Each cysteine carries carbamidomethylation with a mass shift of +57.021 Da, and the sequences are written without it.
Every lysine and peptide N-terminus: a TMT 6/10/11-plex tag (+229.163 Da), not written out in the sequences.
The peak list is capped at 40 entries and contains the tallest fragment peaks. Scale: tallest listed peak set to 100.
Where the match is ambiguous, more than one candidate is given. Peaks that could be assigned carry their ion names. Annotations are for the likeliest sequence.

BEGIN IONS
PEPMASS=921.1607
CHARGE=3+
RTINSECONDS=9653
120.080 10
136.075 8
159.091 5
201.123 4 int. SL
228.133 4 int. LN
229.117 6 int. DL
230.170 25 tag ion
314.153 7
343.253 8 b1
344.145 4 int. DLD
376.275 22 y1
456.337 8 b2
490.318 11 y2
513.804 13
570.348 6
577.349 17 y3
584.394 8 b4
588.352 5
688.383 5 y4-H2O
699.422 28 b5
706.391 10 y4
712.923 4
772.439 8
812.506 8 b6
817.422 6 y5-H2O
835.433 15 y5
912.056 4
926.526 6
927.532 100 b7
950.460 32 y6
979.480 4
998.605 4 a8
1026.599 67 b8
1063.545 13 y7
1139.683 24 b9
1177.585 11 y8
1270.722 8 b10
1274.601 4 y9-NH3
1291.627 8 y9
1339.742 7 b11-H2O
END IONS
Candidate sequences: {"ILGADLDVIMSLNNLDEESNK": "99%"}
Mods: only the fixed ones; Mass error: -0.7 ppm; Share of listed intensity explained: 86%; Bond coverage: 18 of 20; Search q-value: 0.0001; Precursor neutral mass: 2760.460 Da

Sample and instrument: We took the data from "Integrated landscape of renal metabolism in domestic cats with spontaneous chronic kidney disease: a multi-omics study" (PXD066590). The sample derives from Felis catus. Recorded for this sample: material: kidney cortex. Protease used: trypsin. MS/MS acquired on Orbitrap Fusion Lumos.